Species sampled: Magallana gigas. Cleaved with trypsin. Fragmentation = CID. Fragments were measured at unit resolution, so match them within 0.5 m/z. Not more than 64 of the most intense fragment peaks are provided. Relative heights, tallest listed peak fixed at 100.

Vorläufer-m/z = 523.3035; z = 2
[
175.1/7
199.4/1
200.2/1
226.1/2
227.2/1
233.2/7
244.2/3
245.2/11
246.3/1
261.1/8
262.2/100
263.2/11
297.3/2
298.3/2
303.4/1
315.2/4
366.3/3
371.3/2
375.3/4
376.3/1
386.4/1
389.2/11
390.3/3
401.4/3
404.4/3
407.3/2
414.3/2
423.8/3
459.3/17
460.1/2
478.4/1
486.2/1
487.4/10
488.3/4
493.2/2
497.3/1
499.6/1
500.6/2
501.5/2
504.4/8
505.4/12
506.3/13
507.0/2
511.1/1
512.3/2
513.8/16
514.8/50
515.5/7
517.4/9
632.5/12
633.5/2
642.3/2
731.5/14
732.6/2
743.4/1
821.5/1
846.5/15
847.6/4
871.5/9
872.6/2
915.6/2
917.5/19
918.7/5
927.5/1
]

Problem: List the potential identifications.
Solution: KADVDITKR
Est. probability: 0.99

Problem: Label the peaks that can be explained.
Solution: y1+ +R at 175.1, y3+ +TK at 404.4, y4+ +I at 517.4, y5+ +D at 632.5, y6+ +V at 731.5, y6++ at 366.3, y7+ +D at 846.5, y7++ at 423.8, y8+ +A at 917.5, y8++ at 459.3, b3+ +KAD at 315.2, b4+ +V at 414.3, b6+ +DI at 642.3, b7+ +T at 743.4, b8+ +K at 871.5, b3-NH3+ at 298.3, b5-NH3+ at 512.3, prec-H2O++ at 514.8, y5+ isotope at 633.5, y6+ isotope at 732.6, y7+ isotope at 847.6, b8+ isotope at 872.6, y8+ isotope at 918.7

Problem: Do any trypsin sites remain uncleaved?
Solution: 2 missed, following K1 and K8.

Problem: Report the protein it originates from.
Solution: Small ribosomal subunit protein uS13 (A0A8W8KS21), residues 47 to 55 (not unique: other genes encoding it, 2).

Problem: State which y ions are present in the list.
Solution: y1, y3, y4, y5, y6, y7 and y8.

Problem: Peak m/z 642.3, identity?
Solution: You are looking at b6+ at m/z 642.3, which corresponds to the first 6 residues (KADVDI), charge 1+.